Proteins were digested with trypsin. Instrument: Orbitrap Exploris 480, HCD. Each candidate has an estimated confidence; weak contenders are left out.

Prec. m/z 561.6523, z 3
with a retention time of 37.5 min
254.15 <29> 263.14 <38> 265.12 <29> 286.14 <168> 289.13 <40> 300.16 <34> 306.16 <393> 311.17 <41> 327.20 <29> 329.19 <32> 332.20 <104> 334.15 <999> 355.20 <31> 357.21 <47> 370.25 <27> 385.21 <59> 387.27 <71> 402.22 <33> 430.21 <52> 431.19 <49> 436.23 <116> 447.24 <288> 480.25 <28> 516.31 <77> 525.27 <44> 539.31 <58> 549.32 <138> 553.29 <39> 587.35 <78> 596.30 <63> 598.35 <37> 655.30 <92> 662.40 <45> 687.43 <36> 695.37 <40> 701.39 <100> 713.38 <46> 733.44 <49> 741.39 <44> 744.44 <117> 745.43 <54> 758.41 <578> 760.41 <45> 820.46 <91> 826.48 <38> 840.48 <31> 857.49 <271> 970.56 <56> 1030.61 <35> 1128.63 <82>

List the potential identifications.
DLGVAVSALVGNAELVR
Match probability: 0.99

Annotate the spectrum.
286.14 b3
327.20 GVAV internal
357.21 a4
370.25 y3-NH3
385.21 b4
387.27 y3
516.31 y4
587.35 y5
695.37 b8-H2O
701.39 y6
713.38 b8
741.39 y7-NH3
758.41 y7
826.48 b9
857.49 y8
970.56 y9
1128.63 y11
Another precursor seems to contribute: ANDPTGVPISALIFGGR/3 at m/z 562.31, with y4 436.23, y5 549.32, b7 655.30, y6 662.40, y7 733.44, y8 820.46